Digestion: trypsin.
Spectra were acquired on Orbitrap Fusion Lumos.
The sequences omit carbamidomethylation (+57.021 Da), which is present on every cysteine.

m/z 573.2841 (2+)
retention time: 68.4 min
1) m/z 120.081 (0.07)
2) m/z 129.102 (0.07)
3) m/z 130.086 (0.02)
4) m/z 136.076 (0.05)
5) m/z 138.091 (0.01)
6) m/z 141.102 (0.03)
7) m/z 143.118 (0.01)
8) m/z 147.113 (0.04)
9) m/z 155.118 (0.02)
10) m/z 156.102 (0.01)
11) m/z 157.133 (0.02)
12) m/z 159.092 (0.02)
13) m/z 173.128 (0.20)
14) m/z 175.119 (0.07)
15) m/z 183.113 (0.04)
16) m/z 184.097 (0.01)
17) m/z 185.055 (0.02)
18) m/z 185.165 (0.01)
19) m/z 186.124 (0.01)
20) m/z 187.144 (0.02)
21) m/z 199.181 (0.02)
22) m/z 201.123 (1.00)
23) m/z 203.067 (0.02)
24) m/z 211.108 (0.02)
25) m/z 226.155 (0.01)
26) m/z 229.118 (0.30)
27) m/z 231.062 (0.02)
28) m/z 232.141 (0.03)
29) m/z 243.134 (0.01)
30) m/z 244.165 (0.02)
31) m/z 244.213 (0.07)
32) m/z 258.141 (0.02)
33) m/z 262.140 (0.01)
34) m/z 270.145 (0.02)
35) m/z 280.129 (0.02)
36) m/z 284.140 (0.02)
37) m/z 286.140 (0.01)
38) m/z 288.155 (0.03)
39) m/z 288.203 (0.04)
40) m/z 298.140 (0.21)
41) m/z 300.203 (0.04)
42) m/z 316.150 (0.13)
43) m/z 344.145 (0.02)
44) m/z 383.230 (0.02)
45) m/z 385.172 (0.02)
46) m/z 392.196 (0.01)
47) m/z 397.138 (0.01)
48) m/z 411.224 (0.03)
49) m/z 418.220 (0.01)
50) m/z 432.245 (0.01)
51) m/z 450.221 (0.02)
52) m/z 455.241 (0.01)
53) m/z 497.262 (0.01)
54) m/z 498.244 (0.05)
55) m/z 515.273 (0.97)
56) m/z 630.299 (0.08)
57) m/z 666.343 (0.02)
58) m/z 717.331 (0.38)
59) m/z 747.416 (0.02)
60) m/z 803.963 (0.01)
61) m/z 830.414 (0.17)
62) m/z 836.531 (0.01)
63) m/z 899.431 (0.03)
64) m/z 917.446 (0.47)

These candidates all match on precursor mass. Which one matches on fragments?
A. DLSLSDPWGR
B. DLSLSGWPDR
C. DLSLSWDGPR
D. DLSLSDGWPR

The answer is A, DLSLSDPWGR. Matched b and y ions: 10 for A, 7 for B, 7 for C and 8 for D.

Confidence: 99%
Assignments: 159.092 -> imm. W | 175.119 -> y1 | 185.055 -> internal SD-H2O | 201.123 -> a2 | 203.067 -> internal SD | 211.108 -> b2-H2O | 229.118 -> b2 | 232.141 -> y2 | 284.140 -> internal PW | 288.155 -> a3 | 298.140 -> b3-H2O | 316.150 -> b3 | 411.224 -> b4-H2O | 418.220 -> y3 | 450.221 -> y8-H2O^2+ | 497.262 -> y4-H2O | 498.244 -> y4-NH3 | 515.273 -> y4 | 630.299 -> y5 | 717.331 -> y6 | 830.414 -> y7 | 899.431 -> y8-H2O | 917.446 -> y8